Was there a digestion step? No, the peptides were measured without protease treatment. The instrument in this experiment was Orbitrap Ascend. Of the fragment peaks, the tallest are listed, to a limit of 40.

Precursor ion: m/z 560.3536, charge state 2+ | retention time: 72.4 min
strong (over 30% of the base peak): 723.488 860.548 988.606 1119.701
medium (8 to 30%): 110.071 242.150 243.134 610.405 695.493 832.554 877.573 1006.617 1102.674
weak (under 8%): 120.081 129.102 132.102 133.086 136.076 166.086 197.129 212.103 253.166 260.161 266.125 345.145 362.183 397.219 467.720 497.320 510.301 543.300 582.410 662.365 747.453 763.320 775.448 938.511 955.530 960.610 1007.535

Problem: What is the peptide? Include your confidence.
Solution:
1) IRNILLHQL, probability 99%

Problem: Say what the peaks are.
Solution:
1119.70 prec
860.55 b7
723.49 b6
988.61 b8
832.55 a7
1006.62 y8
110.07 imm(H)
610.41 b5
242.15 y2-H2O
243.13 y2-NH3
695.49 a6
397.22 y3
960.61 a8
260.16 y2
266.13 int. HQ
582.41 a5
497.32 b4
253.17 b2-NH3
132.10 y1
510.30 y4

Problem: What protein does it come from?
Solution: 2'-5'-oligoadenylate synthase 2 (OAS2, P29728), residues 276 to 284.